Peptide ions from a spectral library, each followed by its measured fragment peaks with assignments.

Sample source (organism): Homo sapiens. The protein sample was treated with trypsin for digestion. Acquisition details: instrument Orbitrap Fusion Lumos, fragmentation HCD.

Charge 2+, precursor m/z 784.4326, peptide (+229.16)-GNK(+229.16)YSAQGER
(114.443 2)
(155.126 3)
(156.122 4)
(157.132 4)
(172.011 2)
(173.149 3)
(175.118 28) "y1"
(178.330 27)
(230.170 28) "tag ion"
(236.644 3)
(259.851 3)
(308.393 2)
(349.935 3)
(361.184 5) "y3"
(401.234 5) "b2"
(447.284 4)
(461.280 3)
(504.796 7) "b5^2"
(540.316 5) "b6^2"
(548.821 3)
(560.272 6) "y5"
(584.321 6) "y8^2"
(590.348 8)
(604.346 13) "b7^2"
(632.846 9) "b8^2"
(647.306 7) "y6"
(683.379 7)
(697.375 22) "b9^2"
(698.368 4)
(705.873 7)
(706.378 24)
(730.485 5) "a3"
(745.892 3)
(754.416 25)
(754.903 4)
(758.498 4) "b3"
(763.424 12)
(766.429 4)
(767.418 8)
(769.445 4)
(775.426 27) "prec-H2O^2"
(775.919 100) "prec-NH3^2"
(810.379 7) "y7"
(893.564 5)
(1051.608 8)
(1079.639 4) "b6"
(1167.629 5) "y8"
(1207.700 6) "b7"
(1236.594 6)
(1237.616 6)
(1238.615 6)
(1255.638 4)
(1264.687 4) "b8"
(1281.727 3)
(1321.649 4)
(1338.695 15)
(1365.750 6) "a9"
(1392.715 8)
(1393.726 32) "b9"
(1394.712 12)
(1395.712 14)
(1409.724 10)
(1410.732 60)
(1411.734 62)
Estimated confidence: 99%

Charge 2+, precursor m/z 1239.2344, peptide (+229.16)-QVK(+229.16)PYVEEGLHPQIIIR
(112.820 6)
(116.314 7)
(124.485 7)
(134.023 9)
(137.688 26)
(137.700 18)
(138.674 9)
(140.383 9)
(175.118 18) "y1"
(178.316 32)
(178.336 68)
(230.170 76) "tag ion"
(339.201 22) "int(PQI)"
(358.228 59) "b1"
(429.304 17) "a2"
(457.297 29) "b2"
(548.047 10)
(739.484 57) "y6"
(744.930 14) "b9^2"
(786.557 37) "a3"
(801.465 15) "b10^2"
(814.555 100) "b3"
(855.996 16)
(869.995 16) "b11^2"
(876.542 19) "y7"
(922.777 12)
(982.554 20) "b13^2"
(1011.094 32) "y15^2"
(1025.088 17)
(1046.650 48) "y9"
(1060.616 21) "y16^2"
(1095.634 22) "b15^2"
(1152.196 14) "b16^2"
(1161.180 22)
(1175.694 21) "y10"
(1230.244 26) "prec-H2O^2"
(1230.722 66) "prec-NH3^2"
(1304.722 15) "y11"
(1403.801 14) "y12"
(1663.916 67) "y14"
Estimated confidence: 99%

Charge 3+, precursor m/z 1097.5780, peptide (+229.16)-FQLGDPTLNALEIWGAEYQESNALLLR
(110.071 6)
(120.081 11) "imm F"
(136.076 7) "imm Y"
(136.809 7)
(138.055 26)
(159.091 12) "imm W"
(168.065 7)
(175.119 15) "y1"
(178.326 100)
(183.610 7)
(204.086 23)
(230.171 18) "tag ion"
(243.135 12) "int(LE)"
(258.109 9) "int(QE)"
(274.093 15)
(299.169 11) "int(QLG)"
(331.801 8)
(334.140 10)
(366.140 9)
(372.180 11)
(376.277 13)
(401.286 13) "y3"
(426.236 10) "int(PTLN)"
(497.270 10) "int(PTLNA)"
(535.243 17)
(542.305 15)
(581.277 9)
(643.851 68)
(711.433 13)
(786.465 14)
(790.431 86) "b5"
(817.108 8)
(832.457 10)
(899.486 10)
(915.522 11) "y8"
(965.957 8)
(970.512 18) "b7-H2O"
(988.531 19) "b7"
(1043.568 19) "y9"
(1101.608 18) "b8"
(1206.644 16) "y10"
(1215.651 10) "b9"
(1335.698 14) "y11"
(1406.718 11) "y12"
(1463.748 41) "y13"
(1528.840 10) "b12"
Estimated confidence: 99%

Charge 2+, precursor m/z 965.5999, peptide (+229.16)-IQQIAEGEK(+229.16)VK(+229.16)
(120.081 8)
(178.323 58)
(230.170 100) "tag ion"
(234.024 7)
(247.563 7)
(315.260 18) "a1"
(334.139 12)
(335.144 14)
(343.254 35) "b1"
(374.368 7)
(376.278 80) "y1"
(376.774 7)
(405.178 15)
(447.314 41)
(471.314 28) "b2"
(475.345 12) "y2"
(509.837 11) "y5^2"
(521.633 7)
(560.403 16)
(561.400 17)
(571.379 15) "a3"
(599.374 40) "b3"
(631.438 13)
(698.082 9)
(712.460 31) "b4"
(728.437 11) "b9^2"
(759.479 16)
(777.969 11) "b10^2"
(779.525 9)
(783.497 16) "b5"
(786.975 9)
(794.481 15) "y10^2"
(816.116 10)
(832.604 17) "y3"
(850.546 27)
(887.536 16)
(912.545 22) "b6"
(947.563 20)
(956.571 30)
(974.568 13)
(978.438 10)
(1018.666 35) "y5"
(1098.598 13) "b8"
(1147.694 14) "y6"
(1171.583 14)
(1218.746 50) "y7"
(1331.845 21) "y8"
(1459.892 14) "y9"
(1554.921 11) "b10"
(1587.957 25) "y10"
(1700.989 13)
(1774.019 15)
(1775.081 23)
Estimated confidence: 99%